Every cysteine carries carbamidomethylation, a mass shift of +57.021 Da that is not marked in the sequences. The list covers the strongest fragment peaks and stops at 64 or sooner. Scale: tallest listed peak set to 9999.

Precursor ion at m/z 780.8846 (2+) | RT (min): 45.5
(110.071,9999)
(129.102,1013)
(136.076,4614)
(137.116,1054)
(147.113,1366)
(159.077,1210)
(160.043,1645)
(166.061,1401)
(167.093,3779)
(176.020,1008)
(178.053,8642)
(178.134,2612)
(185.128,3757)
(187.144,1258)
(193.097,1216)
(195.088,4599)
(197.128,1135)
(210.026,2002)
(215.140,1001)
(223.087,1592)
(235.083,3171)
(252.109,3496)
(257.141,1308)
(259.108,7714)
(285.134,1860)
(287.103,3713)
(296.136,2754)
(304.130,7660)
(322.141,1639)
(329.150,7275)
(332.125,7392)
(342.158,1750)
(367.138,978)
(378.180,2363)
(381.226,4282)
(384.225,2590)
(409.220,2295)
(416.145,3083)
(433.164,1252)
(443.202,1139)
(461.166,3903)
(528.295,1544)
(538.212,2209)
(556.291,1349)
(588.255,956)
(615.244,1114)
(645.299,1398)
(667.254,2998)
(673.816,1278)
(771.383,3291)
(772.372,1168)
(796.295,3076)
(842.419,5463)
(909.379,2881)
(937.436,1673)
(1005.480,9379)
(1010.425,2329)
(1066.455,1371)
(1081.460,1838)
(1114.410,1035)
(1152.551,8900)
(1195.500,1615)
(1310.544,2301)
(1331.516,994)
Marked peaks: 185.13 y1 +R[+10.0083], 384.23 y3 +AQ, 771.38 y6 +CQV, 842.42 y7 +A, 1005.48 y8 +Y, 1152.55 y9 +F, 645.30 y10^2 +H, 673.82 y11^2 +G, 215.14 b2 +IT, 409.22 b4 +GH, 556.29 b5 +F, 197.13 b2-H2O, 187.14 a2, 381.23 a4, 528.30 a5, 772.37 precursor-NH3^2, 296.14 internal TGH, 342.16 internal GHF, 443.20 internal TGHF, 110.07 immonium H, 136.08 immonium Y
Top hit: ITGHFYACQVAQR[+10.0083]
Estimated probability: 99%
Modified residues: a heavy SILAC label on R13 | Molecular formula: C62[13C]6H103N17[15N]4O19S | Monoisotopic mass: 1559.7543 Da | Precursor mass error: +0.3 ppm | Bonds covered: 8 of 12 | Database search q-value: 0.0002 | Protein match: Insulin-like growth factor 2 mRNA-binding protein 3 (IGF2BP3, O00425) | Position in protein: 539-551 | Protein's organism: Homo sapiens | Precursor neutral mass: 1559.755 Da | Order not fixed by the main ion series: I1-T2, C8-V10, A11-Q12

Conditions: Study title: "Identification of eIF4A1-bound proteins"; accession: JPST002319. Taxon: Homo sapiens. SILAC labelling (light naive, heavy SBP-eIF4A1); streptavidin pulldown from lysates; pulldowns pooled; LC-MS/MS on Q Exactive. Recorded for this sample: strain: HEK293; material: cells; extract: streptavidin pulldown; silac mix: light naive cells vs heavy SBP-tagged eIF4A1-expressing cells. Proteins were subjected to digestion with trypsin. The measurements were made on Q Exactive.